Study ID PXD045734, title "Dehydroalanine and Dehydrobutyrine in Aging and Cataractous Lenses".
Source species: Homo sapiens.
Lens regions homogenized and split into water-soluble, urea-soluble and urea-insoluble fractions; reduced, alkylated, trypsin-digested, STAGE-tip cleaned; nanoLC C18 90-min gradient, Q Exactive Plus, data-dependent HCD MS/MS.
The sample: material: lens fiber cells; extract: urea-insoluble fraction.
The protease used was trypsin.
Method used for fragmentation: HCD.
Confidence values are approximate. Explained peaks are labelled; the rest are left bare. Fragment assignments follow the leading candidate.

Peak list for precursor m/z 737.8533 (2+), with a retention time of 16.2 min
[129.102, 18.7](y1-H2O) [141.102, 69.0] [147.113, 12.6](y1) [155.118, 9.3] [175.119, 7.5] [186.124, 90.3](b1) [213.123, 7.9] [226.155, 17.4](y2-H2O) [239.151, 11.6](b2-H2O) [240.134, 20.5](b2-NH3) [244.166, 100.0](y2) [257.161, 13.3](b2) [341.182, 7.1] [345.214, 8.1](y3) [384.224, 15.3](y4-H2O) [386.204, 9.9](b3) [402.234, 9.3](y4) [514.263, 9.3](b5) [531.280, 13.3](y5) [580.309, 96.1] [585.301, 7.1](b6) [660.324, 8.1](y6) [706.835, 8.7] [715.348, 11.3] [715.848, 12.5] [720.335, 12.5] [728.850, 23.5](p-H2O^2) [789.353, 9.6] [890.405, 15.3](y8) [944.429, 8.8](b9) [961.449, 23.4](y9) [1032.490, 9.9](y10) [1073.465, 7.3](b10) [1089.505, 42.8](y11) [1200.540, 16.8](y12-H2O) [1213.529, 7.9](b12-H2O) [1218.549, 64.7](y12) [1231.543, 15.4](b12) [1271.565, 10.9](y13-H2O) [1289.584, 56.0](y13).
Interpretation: (+57.02)-KAEGAATEEEGTPK (prob. 85%)
Formula: C60H99N17O26 | Monoisotopic mass: 1473.6947 Da | Precursor error: -1.8 ppm | From protein: Brain acid soluble protein 1 (BASP1, P80723) | Observed mass: 1473.692 Da